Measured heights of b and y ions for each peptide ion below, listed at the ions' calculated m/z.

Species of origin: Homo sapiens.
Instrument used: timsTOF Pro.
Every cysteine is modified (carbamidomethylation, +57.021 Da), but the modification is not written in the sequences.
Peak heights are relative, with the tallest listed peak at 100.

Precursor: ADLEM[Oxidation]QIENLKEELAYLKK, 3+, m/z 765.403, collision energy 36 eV
- 275.208:78 y2
- 300.155:46 b3
- 388.292:100 y3
- 429.198:15 b4
- 551.355:15 y4
- 576.233:72 b5
- 617.874:88 y10^2
- 622.392:91 y5
- 674.895:95 y11^2
- 704.292:15 b6
- 735.476:85 y6
- 739.417:15 y12^2
- 780.367:74 b13^2
- 795.959:80 y13^2
- 817.376:55 b7
- 859.988:63 y14^2
- 933.506:100 y15^2
- 946.419:77 b8
- 993.562:38 y8
- 998.027:85 y16^2
- 1010.501:94 b17^2
- 1054.569:54 y17^2
- 1112.083:17 y18^2

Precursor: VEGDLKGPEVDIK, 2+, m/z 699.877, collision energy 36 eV
- 229.118:24 b2
- 260.197:67 y2
- 286.140:28 b3
- 375.224:32 y3
- 401.167:59 b4
- 474.292:10 y4
- 514.251:24 b5
- 603.335:13 y5
- 642.346:26 b6
- 699.367:51 b7
- 700.388:50 y6
- 757.409:100 y7
- 796.420:12 b8
- 885.504:39 y8
- 925.463:16 b9
- 998.588:13 y9
- 1024.531:17 b10
- 1113.615:2 y10
- 1139.558:41 b11
- 1170.636:16 y11
- 1252.642:12 b12
- 1299.679:5 y12

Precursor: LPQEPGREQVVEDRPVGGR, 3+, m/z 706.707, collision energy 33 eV
- 321.196:88 y6^2
- 378.709:63 y7^2
- 443.230:36 y8^2
- 468.245:45 b4
- 485.283:43 y5
- 492.765:49 y9^2
- 567.799:32 b10^2
- 606.328:100 y11^2
- 641.384:29 y6
- 670.849:22 y12^2
- 739.368:40 b13^2
- 756.411:8 y7
- 817.418:26 b14^2
- 825.937:33 y15^2
- 885.454:8 y8
- 890.458:38 y16^2
- 907.463:15 b8
- 915.479:18 b16^2
- 1035.522:27 b9
- 1477.728:16 b13

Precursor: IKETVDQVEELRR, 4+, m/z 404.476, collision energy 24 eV
- 242.186:31 b2
- 287.177:98 y4^2
- 351.698:45 y5^2
- 371.229:62 b3
- 401.233:66 y6^2
- 444.304:31 y3
- 457.253:39 b8^2
- 465.262:59 y7^2
- 522.775:51 y8^2
- 571.345:83 b5
- 686.372:100 b6
- 687.355:30 y11^2